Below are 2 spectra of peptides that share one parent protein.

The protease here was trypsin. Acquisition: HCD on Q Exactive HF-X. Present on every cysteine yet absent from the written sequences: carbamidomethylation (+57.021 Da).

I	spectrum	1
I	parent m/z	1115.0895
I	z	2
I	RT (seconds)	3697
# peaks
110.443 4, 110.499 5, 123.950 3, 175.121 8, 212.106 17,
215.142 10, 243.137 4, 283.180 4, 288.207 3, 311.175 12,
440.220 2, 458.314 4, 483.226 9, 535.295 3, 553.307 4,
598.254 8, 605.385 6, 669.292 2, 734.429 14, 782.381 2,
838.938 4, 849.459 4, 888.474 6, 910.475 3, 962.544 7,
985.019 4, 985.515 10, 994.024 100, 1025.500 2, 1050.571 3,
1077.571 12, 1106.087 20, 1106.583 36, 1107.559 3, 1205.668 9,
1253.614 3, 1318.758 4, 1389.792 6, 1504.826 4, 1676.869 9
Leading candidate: EIPNVGDDALKDLDEFGIIR - 99%
Peak annotations: 175.121 (y1) | 212.106 (internal PN) | 215.142 (a2) | 243.137 (b2) | 288.207 (y2) | 311.175 (internal PNV) | 458.314 (y4) | 483.226 (internal PNVGD) | 535.295 (b5-H2O) | 553.307 (b5) | 598.254 (internal PNVGDD) | 605.385 (y5) | 734.429 (y6) | 838.938 (y15^2+) | 849.459 (y7) | 888.474 (y16^2+) | 962.544 (y8) | 985.019 (y18-H2O^2+) | 985.515 (y18-NH3^2+) | 994.024 (y18^2+) | 1050.571 (y19^2+) | 1077.571 (y9) | 1106.087 (precursor-H2O^2+) | 1106.583 (precursor-NH3^2+) | 1205.668 (y10) | 1318.758 (y11) | 1389.792 (y12) | 1504.826 (y13) | 1676.869 (y15)

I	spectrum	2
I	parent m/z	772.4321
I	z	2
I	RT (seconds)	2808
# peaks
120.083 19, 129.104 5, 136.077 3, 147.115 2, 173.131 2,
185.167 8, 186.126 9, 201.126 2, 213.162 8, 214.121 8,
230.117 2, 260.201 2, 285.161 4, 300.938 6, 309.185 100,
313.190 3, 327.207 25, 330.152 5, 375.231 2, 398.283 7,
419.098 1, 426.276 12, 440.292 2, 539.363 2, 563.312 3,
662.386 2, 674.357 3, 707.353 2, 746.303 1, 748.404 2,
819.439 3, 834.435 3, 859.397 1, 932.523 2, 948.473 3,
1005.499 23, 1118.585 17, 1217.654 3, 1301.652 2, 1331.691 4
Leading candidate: IVNVIGNGDVSTDIK - 99%
Peak annotations: 129.104 (y1-H2O) | 147.115 (y1) | 185.167 (a2) | 213.162 (b2) | 260.201 (y2) | 285.161 (internal IGN) | 313.190 (internal VNV) | 327.207 (b3) | 375.231 (y3) | 398.283 (a4) | 426.276 (b4) | 539.363 (b5) | 563.312 (y5) | 662.386 (y6) | 834.435 (y8) | 948.473 (y9) | 1005.499 (y10) | 1118.585 (y11) | 1217.654 (y12) | 1331.691 (y13)

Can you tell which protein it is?
DNA-directed RNA polymerase subunit beta (rpoB, A0AAW9JRT0, Carnobacterium maltaromaticum).

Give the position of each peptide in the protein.
IVNVIGNGDVSTDIK (367-381), EIPNVGDDALKDLDEFGIIR (811-830).

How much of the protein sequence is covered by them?
3% of the protein: 35 of 1193 residues.